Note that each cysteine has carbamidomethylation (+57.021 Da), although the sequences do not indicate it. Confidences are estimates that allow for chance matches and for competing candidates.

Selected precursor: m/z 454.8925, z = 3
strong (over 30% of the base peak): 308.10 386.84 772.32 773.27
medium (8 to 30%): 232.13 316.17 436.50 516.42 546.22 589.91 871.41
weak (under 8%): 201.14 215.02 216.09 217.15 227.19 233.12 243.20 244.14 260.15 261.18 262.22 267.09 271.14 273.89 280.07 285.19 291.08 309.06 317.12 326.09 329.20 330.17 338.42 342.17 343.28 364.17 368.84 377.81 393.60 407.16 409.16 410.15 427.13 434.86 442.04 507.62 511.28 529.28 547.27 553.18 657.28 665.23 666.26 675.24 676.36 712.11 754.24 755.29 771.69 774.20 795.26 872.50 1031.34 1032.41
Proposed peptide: AIFCVPEHFSR (very high, 99%)
Elemental formula: C62H91N17O16S; Calculated mass: 1361.6550 Da; Mass error: +0.5 ppm; Intensity explained: 57%; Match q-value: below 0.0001; Protein: O-acetylserine dependent cystathionine beta-synthase (mccA, O05393); Protein positions: 90-100; Order not shown by the fragments: A1-I2, H8-F9, S10-R11
Assignments: 262.22 [y2], 546.22 [y4], 675.24 [y5], 772.32 [y6], 386.84 [y6++], 871.41 [y7], 436.50 [y7++], 1031.34 [y8], 516.42 [y8++], 589.91 [y9++], 755.29 [y6-NH3], 547.27 [y4 13C], 676.36 [y5 13C], 773.27 [y6 13C], 872.50 [y7 13C], 1032.41 [y8 13C]

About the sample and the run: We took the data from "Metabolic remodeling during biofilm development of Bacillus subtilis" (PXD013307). Biological source: Bacillus subtilis subsp. subtilis NCIB 3610 = ATCC 6051 = DSM 10. Sample conditions: strain: NCIB 3610; material: pellicle biofilm cells; time: 28 h. Peptides were produced with trypsin as the protease. Peptides were fragmented with HCD. MS2 resolution: low (0.5 m/z tolerance).